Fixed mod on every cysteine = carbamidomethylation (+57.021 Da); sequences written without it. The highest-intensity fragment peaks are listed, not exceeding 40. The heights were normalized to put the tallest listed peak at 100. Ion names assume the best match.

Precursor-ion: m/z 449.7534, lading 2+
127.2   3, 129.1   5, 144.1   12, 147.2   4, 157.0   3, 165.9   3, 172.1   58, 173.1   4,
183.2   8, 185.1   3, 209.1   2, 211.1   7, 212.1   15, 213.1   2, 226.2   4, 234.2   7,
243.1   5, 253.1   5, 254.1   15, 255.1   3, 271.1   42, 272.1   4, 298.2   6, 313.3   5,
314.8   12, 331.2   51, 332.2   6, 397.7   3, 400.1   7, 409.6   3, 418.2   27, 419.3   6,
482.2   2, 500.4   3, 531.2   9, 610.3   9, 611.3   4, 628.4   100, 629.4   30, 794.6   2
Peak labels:
147.2  y1 +K
234.2  y2 +S
331.2  y3 +P
418.2  y4 +S
531.2  y5 +L
628.4  y6 +P
314.8  y6 2+
172.1  b2 +NG
271.1  b3 +V
129.1  y1-H2O
400.1  y4-H2O
610.3  y6-H2O
253.1  b3-H2O
254.1  b3-NH3
144.1  a2
243.1  a3
419.3  y4 M+1
629.4  y6 M+1
Rank 1: NGVPLSPSK - 99%
Monoisotopic mass: 897.4920 Da | Error: +0.3 ppm | Share of listed intensity explained: 81% | Bonds covered: 7 of 8 | From protein: Myomesin-1 (MYOM1, P52179) | Location: 446-454 | Species: Homo sapiens | Neutral mass: 897.492 Da | Stretches of unproven order: N1-G2

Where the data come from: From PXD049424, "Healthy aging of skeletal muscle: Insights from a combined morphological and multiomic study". The biological source of the sample is Homo sapiens. Sample details: material: skeletal muscle biopsy; clinical group: healthy (no neuromuscular disorder); extract: whole tissue protein lysate, tryptic digest. Proteolytic enzyme: trypsin. Which instrument and fragmentation? Orbitrap Fusion Lumos and HCD. Fragment masses are of low resolution, good to about 0.5 m/z.